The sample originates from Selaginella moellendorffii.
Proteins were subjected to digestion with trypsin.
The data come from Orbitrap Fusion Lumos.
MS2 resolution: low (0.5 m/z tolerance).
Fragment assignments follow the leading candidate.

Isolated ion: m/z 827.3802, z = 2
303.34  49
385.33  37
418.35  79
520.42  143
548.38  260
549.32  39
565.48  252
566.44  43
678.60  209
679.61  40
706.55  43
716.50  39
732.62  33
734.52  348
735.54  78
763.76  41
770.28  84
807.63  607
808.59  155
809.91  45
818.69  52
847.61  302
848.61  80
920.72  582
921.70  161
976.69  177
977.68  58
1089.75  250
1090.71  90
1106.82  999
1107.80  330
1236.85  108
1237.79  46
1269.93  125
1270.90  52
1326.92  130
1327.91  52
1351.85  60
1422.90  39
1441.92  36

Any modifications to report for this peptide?
No, none to report.

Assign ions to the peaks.
303.34  y3
385.33  b4
418.35  y4
520.42  a5
548.38  b5
549.32  b5 13C
565.48  y5
566.44  y5 13C
678.60  y6
679.61  y6 13C
706.55  a6
716.50  b6-H2O
734.52  b6
735.54  b6 13C
770.28  y13++
807.63  y7
808.59  y7 13C
818.69  parent-H2O++
847.61  b7
848.61  b7 13C
920.72  y8
921.70  y8 13C
976.69  b8
977.68  b8 13C
1089.75  b9
1090.71  b9 13C
1106.82  y9
1107.80  y9 13C
1236.85  b10
1237.79  b10 13C
1269.93  y10
1270.90  y10 13C
1326.92  y11
1327.91  y11 13C
1351.85  b11
1422.90  b12
1441.92  y12

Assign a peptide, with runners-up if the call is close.
1) DPDGYWIEIFDAGR, very high

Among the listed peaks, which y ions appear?
y3, y4, y5, y6, y7, y8, y9, y10, y11, y12 and y13.

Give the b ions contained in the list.
b4, b5, b6, b7, b8, b9, b10, b11 and b12.

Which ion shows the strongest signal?
Ion y9 is the peak at m/z 1106.82: the last 9 residues (WIEIFDAGR), charge 1+.

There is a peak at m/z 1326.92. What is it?
At m/z 1326.92: y11, corresponding to the last 11 residues (GYWIEIFDAGR), charge 1+.